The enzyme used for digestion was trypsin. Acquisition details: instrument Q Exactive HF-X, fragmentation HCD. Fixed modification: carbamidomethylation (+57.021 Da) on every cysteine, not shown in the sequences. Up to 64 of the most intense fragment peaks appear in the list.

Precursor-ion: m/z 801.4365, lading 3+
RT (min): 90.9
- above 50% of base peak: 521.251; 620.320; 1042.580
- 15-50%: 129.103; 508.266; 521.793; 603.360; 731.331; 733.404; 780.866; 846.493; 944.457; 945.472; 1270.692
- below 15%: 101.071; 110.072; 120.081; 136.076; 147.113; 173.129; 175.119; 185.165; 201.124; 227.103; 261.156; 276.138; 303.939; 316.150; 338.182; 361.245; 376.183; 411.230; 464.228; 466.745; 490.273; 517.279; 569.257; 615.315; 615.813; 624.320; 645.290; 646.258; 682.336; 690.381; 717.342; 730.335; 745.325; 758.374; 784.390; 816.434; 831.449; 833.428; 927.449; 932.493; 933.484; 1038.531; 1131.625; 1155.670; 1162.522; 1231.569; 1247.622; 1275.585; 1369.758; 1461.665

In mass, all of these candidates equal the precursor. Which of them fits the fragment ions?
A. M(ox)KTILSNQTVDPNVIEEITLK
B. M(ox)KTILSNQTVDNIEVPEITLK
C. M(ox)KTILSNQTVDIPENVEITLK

(C)
Count of matched b and y ions: 14 for A, 14 for B and 16 for C.

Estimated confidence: confident
Annotated peaks:
Q immonium 101.071
y1-H2O 129.103
y1 147.113
b2 276.138
int. TVD 316.150
y3 361.245
b8(2+) 466.745
b4 490.273
b9-H2O(2+) 508.266
b9(2+) 517.279
y9(2+) 521.793
int. PENVE 569.257
b5 603.360
b11-H2O(2+) 615.315
b11-NH3(2+) 615.813
b11(2+) 624.320
b6 690.381
b8 932.493
y9 1042.580
y10 1155.670
b11 1247.622
y11 1270.692
y12 1369.758